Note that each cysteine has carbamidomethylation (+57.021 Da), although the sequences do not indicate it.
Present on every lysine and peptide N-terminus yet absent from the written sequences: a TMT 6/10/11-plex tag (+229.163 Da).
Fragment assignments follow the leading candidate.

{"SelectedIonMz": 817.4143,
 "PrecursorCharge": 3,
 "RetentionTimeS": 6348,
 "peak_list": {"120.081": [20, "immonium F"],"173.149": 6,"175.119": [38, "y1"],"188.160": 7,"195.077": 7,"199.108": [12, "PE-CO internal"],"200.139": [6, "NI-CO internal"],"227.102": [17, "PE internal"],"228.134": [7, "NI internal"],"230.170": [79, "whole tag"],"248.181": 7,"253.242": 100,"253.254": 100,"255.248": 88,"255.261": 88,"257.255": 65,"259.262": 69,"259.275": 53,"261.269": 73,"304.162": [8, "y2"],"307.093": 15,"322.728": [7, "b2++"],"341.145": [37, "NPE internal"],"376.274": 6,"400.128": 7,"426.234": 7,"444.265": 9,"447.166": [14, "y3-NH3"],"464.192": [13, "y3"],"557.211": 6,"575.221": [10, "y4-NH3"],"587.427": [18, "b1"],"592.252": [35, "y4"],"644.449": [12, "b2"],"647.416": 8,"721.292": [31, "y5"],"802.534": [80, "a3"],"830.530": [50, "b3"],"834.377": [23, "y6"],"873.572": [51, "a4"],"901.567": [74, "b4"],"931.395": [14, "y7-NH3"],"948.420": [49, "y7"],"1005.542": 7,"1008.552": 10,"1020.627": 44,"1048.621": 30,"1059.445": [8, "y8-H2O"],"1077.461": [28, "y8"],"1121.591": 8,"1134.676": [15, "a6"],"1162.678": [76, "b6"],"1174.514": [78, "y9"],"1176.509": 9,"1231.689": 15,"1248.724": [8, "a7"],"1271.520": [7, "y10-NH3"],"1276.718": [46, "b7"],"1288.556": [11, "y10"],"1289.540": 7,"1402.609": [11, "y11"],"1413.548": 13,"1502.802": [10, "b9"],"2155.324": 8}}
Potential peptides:
#1 KGWAFNNPENIEQCER: secure, 99%
Calculated mass: 2449.2214 Da
Precursor error: -0.1 ppm
Bond coverage: 15 of 15
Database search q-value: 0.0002
Observed mass: 2449.221 Da
Order not fixed by the main ion series: none

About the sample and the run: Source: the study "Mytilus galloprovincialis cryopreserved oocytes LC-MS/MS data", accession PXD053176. Biological source: Mytilus galloprovincialis. Sample details: material: oocytes; multiplexed conditions: seawater control, DMSO 1.5 M, ethylene glycol 1.5 M, each cryoprotectant with flash freezing or monitored slow freezing; fraction: 5. Enzymatic digestion was performed using trypsin. Note that the instrument was LTQ Orbitrap Elite.